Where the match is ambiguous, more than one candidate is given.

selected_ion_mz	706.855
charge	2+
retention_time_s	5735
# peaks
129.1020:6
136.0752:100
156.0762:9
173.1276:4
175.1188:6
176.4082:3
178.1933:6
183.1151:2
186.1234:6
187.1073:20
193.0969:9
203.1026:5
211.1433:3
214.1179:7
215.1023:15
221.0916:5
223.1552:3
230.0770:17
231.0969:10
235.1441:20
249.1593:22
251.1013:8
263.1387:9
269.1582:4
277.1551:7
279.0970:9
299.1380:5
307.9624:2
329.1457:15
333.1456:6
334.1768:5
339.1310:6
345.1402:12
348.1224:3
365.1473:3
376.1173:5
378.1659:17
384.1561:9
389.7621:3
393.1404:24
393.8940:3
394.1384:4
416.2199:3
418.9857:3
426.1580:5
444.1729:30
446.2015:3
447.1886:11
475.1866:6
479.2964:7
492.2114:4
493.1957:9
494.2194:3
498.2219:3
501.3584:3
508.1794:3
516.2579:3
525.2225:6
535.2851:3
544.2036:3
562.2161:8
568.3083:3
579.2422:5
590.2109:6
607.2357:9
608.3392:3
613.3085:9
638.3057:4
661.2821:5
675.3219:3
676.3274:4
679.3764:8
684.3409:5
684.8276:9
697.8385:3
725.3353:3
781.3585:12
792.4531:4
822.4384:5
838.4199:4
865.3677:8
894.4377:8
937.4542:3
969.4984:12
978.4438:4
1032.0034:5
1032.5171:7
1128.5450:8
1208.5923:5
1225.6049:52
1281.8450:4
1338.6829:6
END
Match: TENVFVDEPLIH, probable, 90%
Mods: none
Theoretical neutral mass: 1411.6983 Da
Matched intensity: 9%
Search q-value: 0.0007
From protein: Kinectin (KTN1, Q86UP2)
Residues: 218-229
Taxon: Homo sapiens
Precursor neutral mass: 1411.695 Da
Termini: one end was not made by the enzyme
Assignments: 156.0762 [y1] | 269.1582 [y2] | 479.2964 [y4] | 608.3392 [y5] | 822.4384 [y7] | 969.4984 [y8] | 231.0969 [b2] | 345.1402 [b3] | 203.1026 [a2]

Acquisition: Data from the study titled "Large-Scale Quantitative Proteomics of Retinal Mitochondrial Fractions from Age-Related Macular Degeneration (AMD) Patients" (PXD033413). The sample was taken from Homo sapiens. The digesting enzyme was trypsin. Mass spectrometer used: Orbitrap Fusion Lumos.